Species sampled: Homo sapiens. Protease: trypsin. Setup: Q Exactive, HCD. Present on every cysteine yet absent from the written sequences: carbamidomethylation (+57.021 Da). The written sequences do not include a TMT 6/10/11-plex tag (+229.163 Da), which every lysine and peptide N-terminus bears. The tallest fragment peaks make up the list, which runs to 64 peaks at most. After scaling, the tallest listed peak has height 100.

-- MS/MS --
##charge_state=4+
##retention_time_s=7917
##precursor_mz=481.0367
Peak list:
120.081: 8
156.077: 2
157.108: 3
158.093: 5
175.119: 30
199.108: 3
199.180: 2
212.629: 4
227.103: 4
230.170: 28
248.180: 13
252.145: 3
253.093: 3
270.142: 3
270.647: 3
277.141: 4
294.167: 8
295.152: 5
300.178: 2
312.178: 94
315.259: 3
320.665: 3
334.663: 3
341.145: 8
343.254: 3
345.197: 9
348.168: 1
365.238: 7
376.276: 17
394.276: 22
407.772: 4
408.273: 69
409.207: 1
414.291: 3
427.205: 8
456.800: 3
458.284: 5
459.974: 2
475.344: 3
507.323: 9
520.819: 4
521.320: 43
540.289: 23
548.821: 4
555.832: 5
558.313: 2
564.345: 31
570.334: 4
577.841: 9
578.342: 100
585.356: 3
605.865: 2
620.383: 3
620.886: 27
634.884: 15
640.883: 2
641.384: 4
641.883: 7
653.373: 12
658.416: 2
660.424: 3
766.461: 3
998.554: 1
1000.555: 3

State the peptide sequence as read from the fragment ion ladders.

A neutral mass of 1920.118 Da follows from the precursor at m/z 481.0367 with charge 4+.

y ladder, starting at 19.018 for water plus a proton, read from the C-terminus:
y1 175.119: +156.101 = R
y2 312.178: +137.059 = H
y3 427.205: +115.027 = D
y4 540.289: +113.084 = L/I
y5 653.373: +113.084 = L/I
y6 766.461: +113.088 = L/I
What is left from the last y ion to MH+: 1154.66 = a gap, left open

b ions in order from the N-terminus, measured from a proton (1.007):
b1 345.197: +344.190 = D with the terminal +229.16
b2 458.284: +113.087 = L/I

Between the cleavages of b 458.284 and y 766.461, by the precursor mass: 697.39 = a gap, left open

Reading, N- to C-terminus: DL[gap 697.39]LLLDHR (unresolved stretches are given as masses). L stands for leucine or isoleucine, which have the same mass.

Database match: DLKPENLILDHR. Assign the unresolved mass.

The gap of 697.39 is K[TMT6plex]PEN, calculated 697.396.
Whole peptide: calculated 1920.120 Da, measured 1920.118.

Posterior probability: 0.99
Fragment annotation: b6²⁺ (578.34); y2 (312.18); b3²⁺ (408.27); b5²⁺ (521.32); y1 (175.12); intact tag (230.17); y4 (540.29); b7²⁺ (634.88); y5 (653.37); b1 (345.20); y3 (427.21); int. PEN (341.15); y2-H2O (294.17); b2 (458.28); y2-NH3 (295.15); y1-NH3 (158.09); int. PE (227.10); int. PE-CO (199.11); int. DH (253.09); b4²⁺ (456.80); y6 (766.46); y4²⁺ (270.65); y1-H2O (157.11)